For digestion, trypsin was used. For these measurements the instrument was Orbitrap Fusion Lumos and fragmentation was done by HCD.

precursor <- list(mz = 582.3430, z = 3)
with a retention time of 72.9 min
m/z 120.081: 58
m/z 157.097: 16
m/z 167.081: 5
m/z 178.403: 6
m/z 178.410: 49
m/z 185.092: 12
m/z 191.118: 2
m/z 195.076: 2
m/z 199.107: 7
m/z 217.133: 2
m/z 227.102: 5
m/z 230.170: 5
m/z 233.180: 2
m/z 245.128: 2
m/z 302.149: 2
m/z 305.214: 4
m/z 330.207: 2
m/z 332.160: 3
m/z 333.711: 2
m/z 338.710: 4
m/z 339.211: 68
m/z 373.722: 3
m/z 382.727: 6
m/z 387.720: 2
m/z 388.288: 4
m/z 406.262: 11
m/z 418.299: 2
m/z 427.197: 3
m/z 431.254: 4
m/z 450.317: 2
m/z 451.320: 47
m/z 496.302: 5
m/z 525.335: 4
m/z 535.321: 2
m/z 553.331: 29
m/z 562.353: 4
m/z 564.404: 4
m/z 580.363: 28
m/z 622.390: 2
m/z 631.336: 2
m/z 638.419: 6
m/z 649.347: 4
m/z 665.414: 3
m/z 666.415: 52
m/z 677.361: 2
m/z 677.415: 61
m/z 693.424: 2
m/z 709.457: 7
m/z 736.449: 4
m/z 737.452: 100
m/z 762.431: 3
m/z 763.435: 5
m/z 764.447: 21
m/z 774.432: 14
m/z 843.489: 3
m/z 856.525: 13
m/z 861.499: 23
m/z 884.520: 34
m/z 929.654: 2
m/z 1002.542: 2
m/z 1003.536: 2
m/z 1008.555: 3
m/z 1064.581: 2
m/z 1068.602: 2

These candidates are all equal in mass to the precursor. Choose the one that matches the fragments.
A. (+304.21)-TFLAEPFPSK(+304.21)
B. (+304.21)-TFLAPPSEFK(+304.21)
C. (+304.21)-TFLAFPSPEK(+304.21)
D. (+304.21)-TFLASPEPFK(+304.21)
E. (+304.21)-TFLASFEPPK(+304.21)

C - (+304.21)-TFLAFPSPEK(+304.21). Looking at matched b and y ions, we get 6 for A, 6 for B, 14 for C, 6 for D and 6 for E.

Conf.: 0.99
Fragment matches: 451.320: y1+; 580.363: y2+; 677.415: y3+; 339.211: y3++; 764.447: y4+; 382.727: y4++; 861.499: y5+; 431.254: y5++; 406.262: b1+; 553.331: b2+; 666.415: b3+; 737.452: b4+; 884.520: b5+; 1068.602: b7+; 562.353: y2-H2O+; 330.207: y3-H2O++; 373.722: y4-H2O++; 843.489: y5-H2O+; 535.321: b2-H2O+; 525.335: a2+; 638.419: a3+; 709.457: a4+; 856.525: a5+; 157.097: int(PS-CO); 167.081: int(PS-H2O); 185.092: int(PS); 199.107: int(PE-CO); 217.133: int(FP-CO); 227.102: int(PE); 245.128: int(FP); 332.160: int(FPS); 120.081: imm(F); 305.214: tag ion